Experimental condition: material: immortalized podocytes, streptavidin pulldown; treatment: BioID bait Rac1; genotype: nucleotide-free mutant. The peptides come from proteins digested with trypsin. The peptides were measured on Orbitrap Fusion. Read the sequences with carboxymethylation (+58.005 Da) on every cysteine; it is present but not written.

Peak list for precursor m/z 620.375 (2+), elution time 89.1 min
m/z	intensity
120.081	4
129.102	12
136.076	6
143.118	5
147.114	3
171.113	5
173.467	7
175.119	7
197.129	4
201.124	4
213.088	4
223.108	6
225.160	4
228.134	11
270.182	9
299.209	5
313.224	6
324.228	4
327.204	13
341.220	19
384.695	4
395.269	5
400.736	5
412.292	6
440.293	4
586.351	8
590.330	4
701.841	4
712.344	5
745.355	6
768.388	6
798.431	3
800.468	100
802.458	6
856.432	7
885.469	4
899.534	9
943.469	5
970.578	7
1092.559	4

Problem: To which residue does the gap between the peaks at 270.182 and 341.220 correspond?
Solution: It works out to 71.038, which fits alanine (A) (residue mass 71.037).

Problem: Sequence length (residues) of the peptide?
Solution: Residue count: 13.

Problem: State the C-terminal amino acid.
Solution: Residue: arginine (R).

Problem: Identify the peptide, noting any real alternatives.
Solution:
1) IGVAVPLSGTVAR - confident, 99%

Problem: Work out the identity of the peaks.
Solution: 800.468: y8, 341.220: b4, 327.204: int. GVAV, 228.134: int. GVA, 270.182: b3, 899.534: y9, 175.119: y1, 970.578: y10, 412.292: a5, 313.224: a4, 143.118: a2, 400.736: y8++, 171.113: b2, 590.330: y6, 440.293: b5, 201.124: int. LS, 197.129: int. VP

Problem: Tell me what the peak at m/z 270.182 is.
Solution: m/z 270.182 is assigned as b3, that is, the first 3 residues (IGV), charge 1+.

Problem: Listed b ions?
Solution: b2, b3, b4 and b5.

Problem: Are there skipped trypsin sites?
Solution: Zero.